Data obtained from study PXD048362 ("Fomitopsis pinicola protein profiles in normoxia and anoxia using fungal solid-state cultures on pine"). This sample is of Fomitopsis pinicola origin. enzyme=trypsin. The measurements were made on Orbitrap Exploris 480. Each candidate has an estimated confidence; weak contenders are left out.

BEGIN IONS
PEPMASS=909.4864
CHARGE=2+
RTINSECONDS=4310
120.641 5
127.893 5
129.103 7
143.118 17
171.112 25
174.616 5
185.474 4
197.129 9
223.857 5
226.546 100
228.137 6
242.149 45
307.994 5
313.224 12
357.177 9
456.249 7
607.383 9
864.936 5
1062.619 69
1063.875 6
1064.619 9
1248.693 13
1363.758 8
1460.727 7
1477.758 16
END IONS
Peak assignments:
* 129.10 = y1-H2O
* 143.12 = a2
* 171.11 = b2
* 242.15 = b3
* 357.18 = internal AAVD
* 456.25 = b5
* 607.38 = y5
* 1062.62 = y10
* 1248.69 = y12
* 1460.73 = y14-NH3
* 1477.76 = y14
Peptide candidates:
* VAAVDNGEPTSAVTFLVK [0.90]
Monoisotopic mass: 1816.9571 Da | Explained intensity: 55% | Bond coverage: 7 of 17 | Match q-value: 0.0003 | Observed mass: 1816.958 Da | Residues the ladder does not order: V1-A2, G7-E8, P9-V13, T14-K18